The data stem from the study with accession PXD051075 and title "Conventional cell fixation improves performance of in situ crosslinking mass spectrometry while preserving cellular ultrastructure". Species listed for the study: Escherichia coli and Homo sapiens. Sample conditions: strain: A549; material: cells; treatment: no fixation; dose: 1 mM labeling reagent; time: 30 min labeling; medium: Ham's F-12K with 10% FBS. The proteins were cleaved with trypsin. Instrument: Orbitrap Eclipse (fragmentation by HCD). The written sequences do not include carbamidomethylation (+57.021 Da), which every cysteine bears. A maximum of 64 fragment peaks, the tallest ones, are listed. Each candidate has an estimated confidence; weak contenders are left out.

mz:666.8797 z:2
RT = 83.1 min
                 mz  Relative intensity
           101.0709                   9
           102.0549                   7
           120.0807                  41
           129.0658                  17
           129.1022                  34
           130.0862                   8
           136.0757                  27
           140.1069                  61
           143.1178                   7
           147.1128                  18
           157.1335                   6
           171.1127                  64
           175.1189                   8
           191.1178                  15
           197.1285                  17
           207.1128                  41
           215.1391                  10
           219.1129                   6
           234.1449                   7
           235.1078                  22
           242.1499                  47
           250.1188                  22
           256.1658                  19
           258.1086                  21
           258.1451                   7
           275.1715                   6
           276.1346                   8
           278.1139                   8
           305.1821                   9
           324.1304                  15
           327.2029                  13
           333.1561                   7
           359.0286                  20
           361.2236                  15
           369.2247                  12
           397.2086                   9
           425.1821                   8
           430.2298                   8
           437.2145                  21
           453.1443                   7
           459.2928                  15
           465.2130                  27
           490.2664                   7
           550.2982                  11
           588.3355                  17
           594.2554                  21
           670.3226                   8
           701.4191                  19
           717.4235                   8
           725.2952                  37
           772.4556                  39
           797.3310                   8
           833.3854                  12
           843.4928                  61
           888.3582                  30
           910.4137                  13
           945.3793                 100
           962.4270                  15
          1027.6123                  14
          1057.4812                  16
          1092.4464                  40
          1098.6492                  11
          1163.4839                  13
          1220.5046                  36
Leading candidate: SFAK(prop)AAIEK(prop)QK
Confidence: 0.90
Elemental formula: C61H101N15O18
Calculated mass: 1331.7449 Da
Precursor mass error: -0.0 ppm
Bonds covered: 9 of 10
From protein: Isoleucine--tRNA ligase, mitochondrial (IARS2, Q9NSE4)
Protein positions: 186-196
Annotated peaks: 101.0709 is Q immonium; 102.0549 is E immonium; 120.0807 is F immonium; 129.1022 is y1-H2O; 130.0862 is y1-NH3; 147.1128 is y1; 207.1128 is a2; 235.1078 is b2; 256.1658 is int. AAI; 258.1451 is y2-NH3; 275.1715 is y2; 327.2029 is int. AK(prop)A; 459.2928 is y3; 490.2664 is b4; 588.3355 is y4; 701.4191 is y5; 772.4556 is y6; 843.4928 is y7; 1027.6123 is y8; 1098.6492 is y9